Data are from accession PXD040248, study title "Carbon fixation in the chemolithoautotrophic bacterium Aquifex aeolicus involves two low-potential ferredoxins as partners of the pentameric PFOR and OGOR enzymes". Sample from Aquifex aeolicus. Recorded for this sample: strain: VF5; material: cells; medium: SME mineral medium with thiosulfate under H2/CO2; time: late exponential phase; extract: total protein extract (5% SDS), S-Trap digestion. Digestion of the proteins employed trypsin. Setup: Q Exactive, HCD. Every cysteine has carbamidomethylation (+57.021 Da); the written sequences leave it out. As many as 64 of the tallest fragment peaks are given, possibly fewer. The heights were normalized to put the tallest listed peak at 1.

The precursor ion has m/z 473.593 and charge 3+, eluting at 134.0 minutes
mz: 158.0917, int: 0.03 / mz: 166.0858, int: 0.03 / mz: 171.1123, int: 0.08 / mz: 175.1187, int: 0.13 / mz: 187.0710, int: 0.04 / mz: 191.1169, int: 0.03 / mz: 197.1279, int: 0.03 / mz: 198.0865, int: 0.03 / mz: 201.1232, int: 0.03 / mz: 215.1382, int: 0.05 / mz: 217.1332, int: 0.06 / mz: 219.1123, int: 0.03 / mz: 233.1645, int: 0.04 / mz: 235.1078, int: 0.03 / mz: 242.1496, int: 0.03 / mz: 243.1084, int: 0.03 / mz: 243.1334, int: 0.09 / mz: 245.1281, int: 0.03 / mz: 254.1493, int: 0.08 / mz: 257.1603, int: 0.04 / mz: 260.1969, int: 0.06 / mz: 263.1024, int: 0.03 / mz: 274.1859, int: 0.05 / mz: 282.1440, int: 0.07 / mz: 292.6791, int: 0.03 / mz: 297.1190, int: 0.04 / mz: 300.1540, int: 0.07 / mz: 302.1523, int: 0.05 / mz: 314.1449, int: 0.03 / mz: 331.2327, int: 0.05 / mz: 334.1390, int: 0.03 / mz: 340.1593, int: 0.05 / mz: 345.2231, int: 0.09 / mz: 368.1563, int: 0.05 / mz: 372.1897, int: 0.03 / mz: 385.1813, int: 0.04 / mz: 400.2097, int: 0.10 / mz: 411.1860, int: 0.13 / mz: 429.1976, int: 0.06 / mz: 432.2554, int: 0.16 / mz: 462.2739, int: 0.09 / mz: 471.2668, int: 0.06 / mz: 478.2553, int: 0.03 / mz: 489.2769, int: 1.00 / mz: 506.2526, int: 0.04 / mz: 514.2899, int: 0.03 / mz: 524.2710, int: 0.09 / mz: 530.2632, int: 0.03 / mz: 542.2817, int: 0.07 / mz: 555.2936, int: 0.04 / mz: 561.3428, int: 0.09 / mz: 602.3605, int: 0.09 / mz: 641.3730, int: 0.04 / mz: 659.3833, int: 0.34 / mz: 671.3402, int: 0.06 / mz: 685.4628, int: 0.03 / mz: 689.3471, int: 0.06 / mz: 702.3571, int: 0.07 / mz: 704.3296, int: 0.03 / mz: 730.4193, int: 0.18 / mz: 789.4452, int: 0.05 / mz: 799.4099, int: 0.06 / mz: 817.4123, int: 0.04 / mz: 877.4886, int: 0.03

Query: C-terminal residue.
Arginine (R).

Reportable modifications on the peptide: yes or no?
No, nothing to report.

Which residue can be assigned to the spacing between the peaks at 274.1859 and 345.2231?
The two peaks differ by 71.0372; this matches alanine (A), residue mass 71.0371.

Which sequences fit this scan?
EGIELFAGLGSAVR 99%

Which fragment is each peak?
y1: 175.1187
y2: 274.1859
y3: 345.2231
y4: 432.2554
y5: 489.2769
y6: 602.3605
y7: 659.3833
y8: 730.4193
y9: 877.4886
b2: 187.0710
b3: 300.1540
b4: 429.1976
b5: 542.2817
b6: 689.3471
b8: 817.4123
y1-NH3: 158.0917
y2-NH3: 257.1603
y5-H2O: 471.2668
y6-H2O 2+: 292.6791
y7-H2O: 641.3730
b3-H2O: 282.1440
b4-H2O: 411.1860
b5-H2O: 524.2710
b6-H2O: 671.3402
a5: 514.2899
internal-GI: 171.1123
internal-FA-CO: 191.1169
internal-IE-CO: 215.1382
internal-FA: 219.1123
internal-AGL: 242.1496
internal-IE: 243.1334